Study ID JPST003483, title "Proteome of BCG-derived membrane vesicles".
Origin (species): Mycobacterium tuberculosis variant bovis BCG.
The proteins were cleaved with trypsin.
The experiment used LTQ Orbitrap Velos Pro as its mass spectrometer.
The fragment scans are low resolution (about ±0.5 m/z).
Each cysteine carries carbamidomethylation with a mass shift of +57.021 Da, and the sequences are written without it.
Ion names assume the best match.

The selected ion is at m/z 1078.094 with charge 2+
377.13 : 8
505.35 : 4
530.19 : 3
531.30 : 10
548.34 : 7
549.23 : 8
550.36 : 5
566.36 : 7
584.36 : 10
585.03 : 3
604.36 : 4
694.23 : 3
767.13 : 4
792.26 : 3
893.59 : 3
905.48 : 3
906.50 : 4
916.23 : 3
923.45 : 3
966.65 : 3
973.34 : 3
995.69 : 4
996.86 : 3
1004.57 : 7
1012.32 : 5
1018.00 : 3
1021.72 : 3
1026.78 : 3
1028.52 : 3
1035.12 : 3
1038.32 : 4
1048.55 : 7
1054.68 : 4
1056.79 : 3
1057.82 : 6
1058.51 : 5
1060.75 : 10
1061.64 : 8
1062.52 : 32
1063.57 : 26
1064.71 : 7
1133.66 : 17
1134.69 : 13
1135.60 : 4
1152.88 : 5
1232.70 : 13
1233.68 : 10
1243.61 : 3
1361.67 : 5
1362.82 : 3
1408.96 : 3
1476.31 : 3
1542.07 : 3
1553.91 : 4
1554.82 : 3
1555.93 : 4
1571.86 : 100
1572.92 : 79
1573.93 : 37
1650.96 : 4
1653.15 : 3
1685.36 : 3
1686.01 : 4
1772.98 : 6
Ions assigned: 377.13 = y3 | 505.35 = y5 | 604.36 = y6 | 1062.52 = y10 | 1133.66 = y11 | 1232.70 = y12 | 1361.67 = y13 | 1571.86 = y15 | 584.36 = b7 | 923.45 = b10 | 1650.96 = b17 | 1553.91 = y15-H2O | 566.36 = b7-H2O | 905.48 = b10-H2O | 1004.57 = b11-H2O | 1063.57 = y10 13C | 1134.69 = y11 13C | 1233.68 = y12 13C | 1362.82 = y13 13C | 1572.92 = y15 13C
Top candidate: GPGATSIPLEVAPFTLVGATTR (prob. 90%)
Chemical formula: C97H159N25O30; Calculated monoisotopic mass: 2154.1685 Da; Explained intensity: 61%; Cleavages seen: 8 of 21; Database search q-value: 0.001; From protein: Holliday junction branch migration complex subunit RuvB (ruvB, P9WGW1); Residues: 143-164; Protein's organism: Mycobacterium tuberculosis; Observed mass: 2154.173 Da